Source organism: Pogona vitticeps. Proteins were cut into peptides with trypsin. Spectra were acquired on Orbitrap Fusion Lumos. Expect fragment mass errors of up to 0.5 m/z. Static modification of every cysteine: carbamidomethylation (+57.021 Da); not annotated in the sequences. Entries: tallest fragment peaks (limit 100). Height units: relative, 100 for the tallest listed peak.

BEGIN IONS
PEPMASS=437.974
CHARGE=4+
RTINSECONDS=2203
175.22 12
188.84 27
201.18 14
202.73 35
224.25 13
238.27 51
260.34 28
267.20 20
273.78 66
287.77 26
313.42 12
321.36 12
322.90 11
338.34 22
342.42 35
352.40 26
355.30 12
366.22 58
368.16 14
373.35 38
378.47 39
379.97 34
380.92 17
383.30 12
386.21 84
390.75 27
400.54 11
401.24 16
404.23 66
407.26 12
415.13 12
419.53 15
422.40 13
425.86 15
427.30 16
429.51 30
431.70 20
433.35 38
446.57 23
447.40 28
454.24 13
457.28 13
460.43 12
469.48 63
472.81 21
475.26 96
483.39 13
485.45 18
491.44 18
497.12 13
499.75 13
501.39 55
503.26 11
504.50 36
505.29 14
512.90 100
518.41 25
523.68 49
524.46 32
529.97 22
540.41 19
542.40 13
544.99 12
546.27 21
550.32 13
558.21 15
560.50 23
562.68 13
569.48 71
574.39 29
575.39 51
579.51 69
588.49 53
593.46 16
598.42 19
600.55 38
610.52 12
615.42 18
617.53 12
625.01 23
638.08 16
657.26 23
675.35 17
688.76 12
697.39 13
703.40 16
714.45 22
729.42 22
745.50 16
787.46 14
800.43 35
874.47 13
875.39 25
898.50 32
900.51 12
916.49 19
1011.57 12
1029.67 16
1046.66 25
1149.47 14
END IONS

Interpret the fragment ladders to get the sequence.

The precursor ion (m/z 437.974, charge 4+) has a neutral mass of 1747.867 Da.

Here is the y series, read from the C-terminus and starting from water plus a proton (19.018):
y2 260.34: +241.32 = a gap that could be K/Q + L/I
y3 373.35: +113.01 = L/I
y4 501.39: +128.04 = K/Q
y5 600.55: +99.16 = V
y6 714.45: +113.90 = N
y7 874.47: +160.02 = C(+57.02)
y9 1046.66: +172.19 = a gap that could be A + T, or D + G
Last y ion to MH+: 702.21 = an unassigned stretch

With a proton (1.007) as the starting point, the b ladder from the N-terminus reads:
b2 267.20: +266.19 = a gap that could be E + H
b3 404.23: +137.03 = H
b4 475.26: +71.03 = A
b5 574.39: +99.13 = V
b6 703.40: +129.01 = E
b8 875.39: +171.99 = a gap that could be A + T, or D + G
b10 1149.47: +274.08 = a gap that could be C(+57.02) + N, or H + H

Sequence with mass gaps: <gap 266.19>HAVE<gap 171.99>CNV(K/Q)L<gap 241.32>. Read L as L or I.

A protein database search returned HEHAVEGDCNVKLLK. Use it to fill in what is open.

266.19 Da is HE, whose residues add up to 266.102.
171.99 Da is GD, whose residues add up to 172.048.
241.32 Da is LK, whose residues add up to 241.179.
The peptide's calculated mass is 1747.868 Da.

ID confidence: 99%
Fragment assignments: 202.73: b3^2+, 238.27: b4^2+, 260.34: y2, 267.20: b2, 287.77: b5^2+, 352.40: b6^2+, 355.30: y3-H2O, 373.35: y3, 386.21: b3-H2O, 404.23: b3, 457.28: b4-H2O, 475.26: b4, 483.39: y4-H2O, 501.39: y4, 518.41: b9^2+, 523.68: y9^2+, 574.39: b5, 575.39: b10^2+, 588.49: y10^2+, 600.55: y5, 625.01: b11^2+, 638.08: y11^2+, 675.35: a6, 688.76: b12^2+, 703.40: b6, 714.45: y6, 745.50: b13^2+, 874.47: y7, 875.39: b8, 1046.66: y9, 1149.47: b10